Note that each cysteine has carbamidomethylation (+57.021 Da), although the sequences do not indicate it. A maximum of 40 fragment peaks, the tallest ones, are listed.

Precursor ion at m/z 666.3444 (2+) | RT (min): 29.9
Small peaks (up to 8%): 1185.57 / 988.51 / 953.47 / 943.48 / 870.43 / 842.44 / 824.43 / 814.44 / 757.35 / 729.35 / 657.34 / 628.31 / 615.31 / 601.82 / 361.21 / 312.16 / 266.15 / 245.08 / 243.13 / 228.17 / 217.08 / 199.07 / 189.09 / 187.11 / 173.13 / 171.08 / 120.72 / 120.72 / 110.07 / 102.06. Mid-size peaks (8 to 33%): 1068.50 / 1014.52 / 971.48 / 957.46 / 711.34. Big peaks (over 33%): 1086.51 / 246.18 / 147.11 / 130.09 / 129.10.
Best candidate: ESLERNLEDVK
Chance of being right: 0.99
Also possible: none found
Precursor mass error: +1.0 ppm
Explained intensity: 88%
Bonds covered: 8 of 10
Protein: Keratin, type I cytoskeletal 20 (Krt20, Q9D312)
Location: 315-325
Organism: Mus musculus
Order not fixed by the main ion series: L3-R5
Annotation: 147.11: y1; 246.18: y2; 361.21: y3; 601.82: y10^2+; 217.08: b2; 615.31: b5; 729.35: b6; 842.44: b7; 971.48: b8; 1086.51: b9; 1185.57: b10; 129.10: y1-H2O; 130.09: y1-NH3; 228.17: y2-H2O; 199.07: b2-H2O; 312.16: b3-H2O; 711.34: b6-H2O; 824.43: b7-H2O; 953.47: b8-H2O; 1068.50: b9-H2O; 102.06: a1; 189.09: a2; 814.44: a7; 943.48: a8; 657.34: prec-H2O^2+; 243.13: internal-LE; 245.08: internal-ED

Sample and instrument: The specimen is from Mus musculus. Sample details: fraction: SAX fraction pH 3. The proteins were cleaved with trypsin. Acquired with HCD fragmentation.